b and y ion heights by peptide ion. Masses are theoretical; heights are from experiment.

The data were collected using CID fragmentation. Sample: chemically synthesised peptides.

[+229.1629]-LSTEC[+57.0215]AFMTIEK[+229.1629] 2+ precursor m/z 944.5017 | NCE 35
343.254 ... 33 "b1"
376.276 ... 67 "y1"
430.286 ... 25 "b2"
505.318 ... 64 "y2"
531.334 ... 21 "b3"
618.402 ... 45 "y3"
660.377 ... 65 "b4"
679.338 ... 1 "y9 2+"
719.450 ... 83 "y4"
729.862 ... 10 "y10 2+"
820.407 ... 56 "b5"
850.491 ... 79 "y5"
891.444 ... 77 "b6"
997.559 ... 69 "y6"
1038.513 ... 100 "b7"
1068.596 ... 55 "y7"
1169.553 ... 66 "b8"
1228.627 ... 83 "y8"
1270.601 ... 43 "b9"
1357.669 ... 26 "y9"
1383.685 ... 19 "b10"
1458.717 ... 29 "y10"
1512.728 ... 54 "b11"
1545.749 ... 67 "y11"

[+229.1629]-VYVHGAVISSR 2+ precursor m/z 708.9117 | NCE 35
262.151 ... 5 "y2"
329.239 ... 42 "b1"
345.201 ... 5 "y7 2+"
349.183 ... 11 "y3"
393.229 ... 32 "b5 2+"
413.730 ... 6 "y8 2+"
428.748 ... 69 "b6 2+"
462.267 ... 13 "y4"
463.264 ... 3 "y9 2+"
478.282 ... 55 "b7 2+"
492.302 ... 71 "b2"
534.824 ... 11 "b8 2+"
544.796 ... 6 "y10 2+"
561.336 ... 11 "y5"
578.340 ... 13 "b9 2+"
591.370 ... 60 "b3"
621.856 ... 37 "b10 2+"
632.373 ... 24 "y6"
689.394 ... 60 "y7"
728.429 ... 26 "b4"
785.451 ... 11 "b5"
826.453 ... 98 "y8"
856.488 ... 16 "b6"
925.521 ... 44 "y9"
955.556 ... 29 "b7"
1068.640 ... 13 "b8"
1088.585 ... 100 "y10"
1155.672 ... 3 "b9"
1242.704 ... 27 "b10"

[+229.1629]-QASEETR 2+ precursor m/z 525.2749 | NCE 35
175.119 ... 6 "y1"
276.167 ... 75 "y2"
358.229 ... 8 "b1"
405.209 ... 12 "y3"
429.266 ... 7 "b2"
534.252 ... 2 "y4"
621.284 ... 4 "y5"
645.341 ... 26 "b4"
692.321 ... 11 "y6"
774.383 ... 100 "b5"
875.431 ... 11 "b6"

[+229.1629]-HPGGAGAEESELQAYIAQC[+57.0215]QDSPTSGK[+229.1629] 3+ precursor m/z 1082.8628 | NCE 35
367.229 ... 10 "b1"
376.276 ... 6 "y1"
389.214 ... 1 "b7 2+"
433.297 ... 11 "y2"
453.735 ... 1 "b8 2+"
464.282 ... 1 "b2"
518.256 ... 3 "b9 2+"
520.329 ... 9 "y3"
521.303 ... 3 "b3"
561.773 ... 2 "b10 2+"
578.325 ... 2 "b4"
604.793 ... 4 "y9 2+"
621.377 ... 4 "y4"
626.294 ... 16 "b11 2+"
649.362 ... 5 "b5"
668.822 ... 7 "y10 2+"
682.836 ... 17 "b12 2+"
704.340 ... 7 "y11 2+"
706.383 ... 2 "b6"
718.430 ... 53 "y5"
746.865 ... 35 "b13 2+"
760.882 ... 8 "y12 2+"
777.421 ... 3 "b7"
782.384 ... 100 "b14 2+"
805.462 ... 35 "y6"
842.414 ... 12 "y13 2+"
863.915 ... 60 "b15 2+"
877.933 ... 5 "y14 2+"
906.463 ... 23 "b8"
920.489 ... 96 "y7"
941.962 ... 9 "y15 2+"
955.976 ... 56 "b17 2+"
998.504 ... 4 "y16 2+"
1020.005 ... 33 "b18 2+"
1035.506 ... 7 "b9"
1048.547 ... 26 "y8"
1063.025 ... 2 "y17 2+"
1100.021 ... 8 "b19 2+"
1106.541 ... 3 "y18 2+"
1122.538 ... 3 "b10"
1164.050 ... 11 "b20 2+"
1171.063 ... 3 "y19 2+"
1208.578 ... 38 "y9"
1221.563 ... 53 "b21 2+"
1251.580 ... 7 "b11"
1265.079 ... 65 "b22 2+"
1313.606 ... 1 "b23 2+"
1335.132 ... 5 "y23 2+"
1336.636 ... 32 "y10"
1363.642 ... 5 "y24 2+"
1364.664 ... 19 "b12"
1392.153 ... 4 "y25 2+"
1407.674 ... 70 "y11"
1436.156 ... 19 "b26 2+"
1440.680 ... 17 "y26 2+"
1492.723 ... 11 "b13"
1520.758 ... 16 "y12"
1563.760 ... 8 "b14"
1683.821 ... 6 "y13"
1726.823 ... 6 "b15"
1754.858 ... 1 "y14"
1839.907 ... 4 "b16"
1910.945 ... 4 "b17"

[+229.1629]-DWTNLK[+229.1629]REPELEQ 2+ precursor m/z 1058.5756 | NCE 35
345.197 ... 5 "b1"
531.276 ... 2 "b2"
608.858 ... 1 "b6 2+"
615.298 ... 3 "y5"
632.324 ... 2 "b3"
685.896 ... 1 "y9 2+"
686.909 ... 4 "b7 2+"
742.917 ... 6 "y10 2+"
746.367 ... 4 "b4"
751.430 ... 11 "b8 2+"
793.441 ... 2 "y11 2+"
799.956 ... 6 "b9 2+"
859.451 ... 3 "b5"
864.478 ... 39 "b10 2+"
886.481 ... 100 "y12 2+"
900.442 ... 7 "y7"
921.020 ... 10 "b11 2+"
985.541 ... 35 "b12 2+"
1216.709 ... 4 "b6"
1257.700 ... 4 "y8"
1370.784 ... 2 "y9"
1372.810 ... 3 "b7"
1484.827 ... 3 "y10"
1501.853 ... 5 "b8"
1585.875 ... 2 "y11"
1771.954 ... 5 "y12"

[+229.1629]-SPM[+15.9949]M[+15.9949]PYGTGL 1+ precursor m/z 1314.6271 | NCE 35
561.290 ... 8 "b3"
607.309 ... 18 "y6"
708.326 ... 25 "b4"
754.344 ... 7 "y7"
805.379 ... 1 "b5"
968.442 ... 25 "b6"
998.432 ... 100 "y9"
1025.463 ... 14 "b7"
1126.511 ... 44 "b8"
1183.532 ... 25 "b9"

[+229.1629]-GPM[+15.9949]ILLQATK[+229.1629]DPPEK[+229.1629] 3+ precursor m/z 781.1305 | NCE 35
376.276 ... 5 "y1"
602.371 ... 2 "y3"
699.424 ... 100 "y4"
736.430 ... 2 "y9 2+"
764.470 ... 9 "b10 2+"
814.451 ... 2 "y5"
821.984 ... 95 "b11 2+"
983.558 ... 5 "b14 2+"

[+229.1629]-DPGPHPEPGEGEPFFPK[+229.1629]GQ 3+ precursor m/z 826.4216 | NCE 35
329.708 ... 1 "y4 2+"
345.197 ... 35 "b1"
367.195 ... 2 "b5 2+"
403.242 ... 3 "y5 2+"
442.250 ... 1 "b2"
480.243 ... 15 "b7 2+"
499.271 ... 4 "b3"
525.303 ... 10 "y7 2+"
557.280 ... 3 "b9 2+"
561.356 ... 2 "y3"
621.801 ... 10 "b10 2+"
650.312 ... 3 "b11 2+"
658.409 ... 37 "y4"
711.367 ... 1 "y11 2+"
714.833 ... 30 "b12 2+"
733.383 ... 37 "b5"
759.893 ... 59 "y12 2+"
763.360 ... 3 "b13 2+"
805.477 ... 12 "y5"
836.894 ... 5 "b14 2+"
872.941 ... 28 "y14 2+"
910.428 ... 17 "b15 2+"
941.470 ... 1 "y15 2+"
952.545 ... 3 "y6"
958.954 ... 2 "b16 2+"
959.478 ... 30 "b7"
989.997 ... 2 "y16 2+"
1049.598 ... 55 "y7"
1056.531 ... 1 "b8"
1067.034 ... 100 "y18 2+"
1178.641 ... 2 "y8"
1235.662 ... 9 "y9"
1242.595 ... 1 "b10"
1299.617 ... 1 "b11"
1428.659 ... 7 "b12"
1518.779 ... 11 "y12"
1744.874 ... 1 "y14"

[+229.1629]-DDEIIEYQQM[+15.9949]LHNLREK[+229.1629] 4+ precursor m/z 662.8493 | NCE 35
376.276 ... 11 "y1"
444.777 ... 39 "y5 2+"
460.224 ... 6 "b2"
505.318 ... 6 "y2"
513.306 ... 44 "y6 2+"
514.619 ... 17 "y10 3+"
568.973 ... 50 "y11 3+"
569.848 ... 56 "y7 2+"
589.267 ... 33 "b3"
611.987 ... 44 "y12 3+"
643.366 ... 50 "y8 2+"
649.682 ... 17 "y13 3+"
702.351 ... 100 "b4"
707.395 ... 56 "y9 2+"
715.360 ... 6 "b15 3+"
730.391 ... 11 "y15 3+"
771.425 ... 56 "y10 2+"
815.435 ... 50 "b5"
852.956 ... 33 "y11 2+"
880.922 ... 11 "b12 2+"
917.478 ... 50 "y12 2+"
944.477 ... 83 "b6"
1107.541 ... 11 "b7"

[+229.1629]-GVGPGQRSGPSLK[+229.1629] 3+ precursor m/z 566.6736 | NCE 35
287.192 ... 22 "b1"
337.226 ... 19 "y4 2+"
365.737 ... 2 "y5 2+"
376.276 ... 59 "y1"
386.260 ... 42 "b2"
409.253 ... 2 "y6 2+"
441.261 ... 65 "b7 2+"
443.282 ... 55 "b3"
484.777 ... 13 "b8 2+"
487.303 ... 7 "y7 2+"
489.360 ... 34 "y2"
513.288 ... 14 "b9 2+"
540.334 ... 6 "b4"
551.333 ... 13 "y8 2+"
576.392 ... 23 "y3"
579.843 ... 4 "y9 2+"
597.356 ... 22 "b5"
605.331 ... 22 "b11 2+"
628.370 ... 42 "y10 2+"
656.880 ... 100 "y11 2+"
661.873 ... 23 "b12 2+"
673.445 ... 54 "y4"
706.415 ... 33 "y12 2+"
725.414 ... 36 "b6"
730.466 ... 45 "y5"
817.498 ... 54 "y6"
881.515 ... 2 "b7"
968.547 ... 2 "b8"
973.599 ... 1 "y7"
1101.658 ... 1 "y8"
1158.679 ... 3 "y9"
1255.732 ... 1 "y10"
1312.753 ... 1 "y11"